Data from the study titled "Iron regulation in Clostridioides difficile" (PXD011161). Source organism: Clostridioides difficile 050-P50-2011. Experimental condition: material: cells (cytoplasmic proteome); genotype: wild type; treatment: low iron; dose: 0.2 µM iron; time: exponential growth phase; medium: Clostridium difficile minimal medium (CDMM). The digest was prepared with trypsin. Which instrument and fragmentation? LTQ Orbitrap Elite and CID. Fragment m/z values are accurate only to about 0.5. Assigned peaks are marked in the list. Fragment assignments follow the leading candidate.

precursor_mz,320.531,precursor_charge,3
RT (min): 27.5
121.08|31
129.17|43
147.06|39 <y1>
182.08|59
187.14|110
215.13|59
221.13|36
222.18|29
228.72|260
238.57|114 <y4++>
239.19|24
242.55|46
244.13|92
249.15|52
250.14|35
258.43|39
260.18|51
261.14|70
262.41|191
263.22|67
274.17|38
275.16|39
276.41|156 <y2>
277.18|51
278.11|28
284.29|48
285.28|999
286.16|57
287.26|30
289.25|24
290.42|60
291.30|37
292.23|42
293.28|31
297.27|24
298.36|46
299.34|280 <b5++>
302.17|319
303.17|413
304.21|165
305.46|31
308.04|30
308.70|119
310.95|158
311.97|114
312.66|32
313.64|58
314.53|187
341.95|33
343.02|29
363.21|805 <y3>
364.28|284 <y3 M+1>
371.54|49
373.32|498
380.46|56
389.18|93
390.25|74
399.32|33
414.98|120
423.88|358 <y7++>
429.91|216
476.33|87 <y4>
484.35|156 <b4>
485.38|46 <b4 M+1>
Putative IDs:
* IKEILSEK (prob. 99%)
PTMs: none
Chemical formula: C43H78N10O14
Calculated monoisotopic mass: 958.5699 Da
Observed mass: 958.571 Da
Stretches of unproven order: K2-I4